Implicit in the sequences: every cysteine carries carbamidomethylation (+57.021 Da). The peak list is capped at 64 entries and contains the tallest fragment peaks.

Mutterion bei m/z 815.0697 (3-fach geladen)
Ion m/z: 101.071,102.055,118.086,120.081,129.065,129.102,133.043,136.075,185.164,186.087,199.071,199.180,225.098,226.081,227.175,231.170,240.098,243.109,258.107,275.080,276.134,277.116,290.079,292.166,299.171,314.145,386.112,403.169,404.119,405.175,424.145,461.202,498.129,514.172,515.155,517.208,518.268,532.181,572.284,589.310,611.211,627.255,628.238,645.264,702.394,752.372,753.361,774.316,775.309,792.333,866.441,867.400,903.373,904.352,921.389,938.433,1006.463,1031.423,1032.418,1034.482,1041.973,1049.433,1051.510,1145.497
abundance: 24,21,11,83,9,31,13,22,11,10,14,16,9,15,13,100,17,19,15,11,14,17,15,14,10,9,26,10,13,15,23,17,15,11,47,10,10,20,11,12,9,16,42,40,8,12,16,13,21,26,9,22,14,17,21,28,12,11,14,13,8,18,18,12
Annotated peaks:
mz,ion
118.086,y1
231.170,y2
243.109,b2
532.181,b4
645.264,b5
792.333,b6
1049.433,b8
225.098,b2-H2O
226.081,b2-NH3
386.112,b3-NH3
514.172,b4-H2O
515.155,b4-NH3
627.255,b5-H2O
628.238,b5-NH3
774.316,b6-H2O
775.309,b6-NH3
903.373,b7-H2O
904.352,b7-NH3
1031.423,b8-H2O
1145.497,b9-NH3
101.071,a1
186.087,int(NA)
199.180,int(LL-CO)
227.175,int(LL)
240.098,int(EQ-H2O)
258.107,int(EQ)
275.080,int(NC)
276.134,int(FQ)
277.116,int(FE)
290.079,int(CE)
292.166,int(YK)
299.171,int(QLG)
314.145,int(QNA)
405.175,int(FEQ)
517.208,int(NCEL)
518.268,int(KFQN)
102.055,imm. E
120.081,imm. F
133.043,imm. C(cam)
136.075,imm. Y
1032.418,b8-H2O isotope
What it could be:
* QNCELFEQLGEYKFQNALLV (0.90)
Modified residues: only the fixed ones
Theoretical neutral mass: 2442.1889 Da
Mass error: -0.7 ppm
Intensity explained: 72%
Backbone bonds with an ion: 7 of 19
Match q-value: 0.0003
From protein: Albumin (ALB, P02768)
Position in protein: 414-433
Taxon: Homo sapiens
Observed mass: 2442.187 Da
Peptide ends: one end was not made by the enzyme
Order taken from the database: Q1-N2, C3-E4, E7-Q8, L9-L18

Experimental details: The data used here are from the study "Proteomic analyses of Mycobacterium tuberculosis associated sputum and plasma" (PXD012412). The study's record names Mycobacterium tuberculosis and Homo sapiens. Proteomic survey of sputum and blood plasma from people with active tuberculosis, latent tuberculosis and healthy individuals, aiming to find biomarkers that distinguish infection outcomes. Sample details: extract: FASP tryptic digest. The digest was prepared with trypsin. Instrument: Q Exactive, HCD.